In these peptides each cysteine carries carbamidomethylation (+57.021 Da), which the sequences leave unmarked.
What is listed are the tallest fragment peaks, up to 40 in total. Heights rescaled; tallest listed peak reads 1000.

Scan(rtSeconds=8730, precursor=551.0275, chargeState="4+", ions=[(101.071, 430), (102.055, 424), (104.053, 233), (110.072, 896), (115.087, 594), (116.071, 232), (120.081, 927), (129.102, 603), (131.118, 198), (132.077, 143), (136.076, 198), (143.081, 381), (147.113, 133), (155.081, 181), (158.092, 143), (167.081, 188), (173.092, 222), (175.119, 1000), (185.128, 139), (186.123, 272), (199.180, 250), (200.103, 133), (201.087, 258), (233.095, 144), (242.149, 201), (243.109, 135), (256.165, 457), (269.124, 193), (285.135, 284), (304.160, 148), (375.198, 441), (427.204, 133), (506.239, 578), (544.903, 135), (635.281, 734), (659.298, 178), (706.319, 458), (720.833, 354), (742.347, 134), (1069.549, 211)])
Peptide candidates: {"AAILQAEKDELANQAEMAER": "90%"}
PTMs: none; Molecular formula: C91H153N27O34S; Intensity explained: 56%; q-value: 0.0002; Taxon: Brugia malayi; Neutral mass: 2200.081 Da; Order taken from the database: L4-E10, L11-Q14
Annotation: 101.071 (immonium Q), 102.055 (immonium E), 104.053 (immonium M), 115.087 (a2), 143.081 (b2), 158.092 (y1-NH3), 173.092 (internal-AE-CO), 175.119 (y1), 185.128 (internal-AI), 200.103 (internal-QA), 201.087 (internal-AE), 242.149 (internal-LQ), 243.109 (internal-NQ), 256.165 (b3), 304.160 (y2), 375.198 (y3), 506.239 (y4), 635.281 (y5), 706.319 (y6), 1069.549 (b10)

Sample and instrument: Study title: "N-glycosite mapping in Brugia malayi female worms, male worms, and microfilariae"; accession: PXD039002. The sample was obtained from Brugia malayi. Recorded for this sample: material: whole worms; time: adult male; treatment: PNGase F deglycosylation in 18O water; extract: total tryptic peptides (no enrichment). The protein sample was treated with trypsin for digestion. Mass spectrometer: Q Exactive.